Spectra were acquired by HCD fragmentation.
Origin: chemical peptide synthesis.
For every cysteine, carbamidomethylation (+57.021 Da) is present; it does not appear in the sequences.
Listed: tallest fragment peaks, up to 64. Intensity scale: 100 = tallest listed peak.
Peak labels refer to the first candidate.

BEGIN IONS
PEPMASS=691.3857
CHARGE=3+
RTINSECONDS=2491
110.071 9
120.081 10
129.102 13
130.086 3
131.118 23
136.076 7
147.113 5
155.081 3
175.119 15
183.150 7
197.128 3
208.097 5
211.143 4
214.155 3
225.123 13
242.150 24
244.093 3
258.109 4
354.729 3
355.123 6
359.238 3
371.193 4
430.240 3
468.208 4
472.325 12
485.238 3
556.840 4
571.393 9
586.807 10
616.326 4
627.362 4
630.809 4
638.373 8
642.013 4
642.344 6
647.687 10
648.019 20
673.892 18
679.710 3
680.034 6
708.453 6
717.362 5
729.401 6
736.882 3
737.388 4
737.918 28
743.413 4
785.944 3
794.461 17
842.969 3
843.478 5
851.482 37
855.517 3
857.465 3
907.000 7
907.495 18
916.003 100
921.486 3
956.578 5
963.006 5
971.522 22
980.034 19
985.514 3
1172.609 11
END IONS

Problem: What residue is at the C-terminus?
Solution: Arginine (R).

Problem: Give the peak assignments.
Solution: y(15)(2+) 916.00; y(14)(2+) 851.48; y(12)(2+) 737.92; b(2) 242.15; y(16)-17(2+) 971.52; y(16)(2+) 980.03; y(11)(2+) 673.89; y(15)-17(2+) 907.50; y(13)(2+) 794.46; y(1) 175.12; b(2)-17 225.12; y(4) 472.33; F immonium 120.08; y(5) 571.39; H immonium 110.07; y(10)(2+) 638.37; Y immonium 136.08; y(15)-18(2+) 907.00; y(6) 708.45; y(12)-17(2+) 729.40; b(4)-17 468.21; b(3) 371.19; internal QE 258.11; y(9)(2+) 556.84; y(14)-17(2+) 842.97; b(4) 485.24; y(3) 359.24; y(6)(2+) 354.73; b(14)(2+) 857.47; y(13)-17(2+) 785.94; internal EN 244.09; y(7) 855.52; a(2) 214.16

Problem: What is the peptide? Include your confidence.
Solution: LQENLQAYRTFHVLLAR (secure)

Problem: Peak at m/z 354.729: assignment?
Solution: m/z 354.729 is labelled y(6)(2+), which refers to the last 6 residues (HVLLAR), charge 2+.

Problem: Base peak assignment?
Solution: For m/z 916.003, the assignment is y(15)(2+): the last 15 residues (ENLQAYRTFHVLLAR), charge 2+.

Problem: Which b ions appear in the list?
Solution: b2, b3, b4 and b14.

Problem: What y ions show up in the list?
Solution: y1, y3, y4, y5, y6, y7, y9, y10, y11, y12, y13, y14, y15 and y16.